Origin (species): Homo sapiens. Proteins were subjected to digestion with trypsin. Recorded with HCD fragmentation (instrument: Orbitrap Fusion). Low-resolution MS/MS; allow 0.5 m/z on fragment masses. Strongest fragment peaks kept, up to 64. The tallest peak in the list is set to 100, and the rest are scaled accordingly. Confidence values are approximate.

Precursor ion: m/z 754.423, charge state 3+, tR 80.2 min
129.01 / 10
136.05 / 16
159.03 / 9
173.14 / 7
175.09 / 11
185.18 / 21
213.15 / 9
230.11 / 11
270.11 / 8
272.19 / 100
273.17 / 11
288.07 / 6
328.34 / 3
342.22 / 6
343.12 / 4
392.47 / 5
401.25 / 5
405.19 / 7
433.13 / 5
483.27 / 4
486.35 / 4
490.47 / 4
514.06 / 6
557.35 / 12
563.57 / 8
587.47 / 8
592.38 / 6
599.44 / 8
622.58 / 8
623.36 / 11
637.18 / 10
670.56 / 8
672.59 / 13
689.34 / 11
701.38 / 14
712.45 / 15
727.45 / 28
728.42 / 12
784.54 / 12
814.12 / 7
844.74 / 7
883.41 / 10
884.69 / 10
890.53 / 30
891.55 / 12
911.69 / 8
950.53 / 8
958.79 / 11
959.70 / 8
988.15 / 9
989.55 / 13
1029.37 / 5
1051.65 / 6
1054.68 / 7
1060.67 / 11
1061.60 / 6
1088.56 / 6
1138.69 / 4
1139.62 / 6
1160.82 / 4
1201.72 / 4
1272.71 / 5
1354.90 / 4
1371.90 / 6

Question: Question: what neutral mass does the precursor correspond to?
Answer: Applying (m/z − 1.00728) × 3 yields 2260.247 Da.

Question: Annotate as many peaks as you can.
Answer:
175.09,y1 +R
272.19,y2 +P
486.35,y4 +VD
557.35,y5 +A
670.56,y6 +I
727.45,y7 +G
890.53,y8 +Y
989.55,y9 +V
1060.67,y10 +A
213.15,b2 +VI
342.22,b3 +E
599.44,b5 +KE
712.45,b6 +I
1054.68,b9 +KDV
1201.72,b10 +F
1272.71,b11 +A
637.18,b11^2
1371.90,b12 +V
185.18,a2
136.05,imm Y
728.42,y7 M+1
891.55,y8 M+1
1061.60,y10 M+1

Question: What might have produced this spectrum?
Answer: {"VIEKEIKDVFAVYGIAVDPR": "confident"}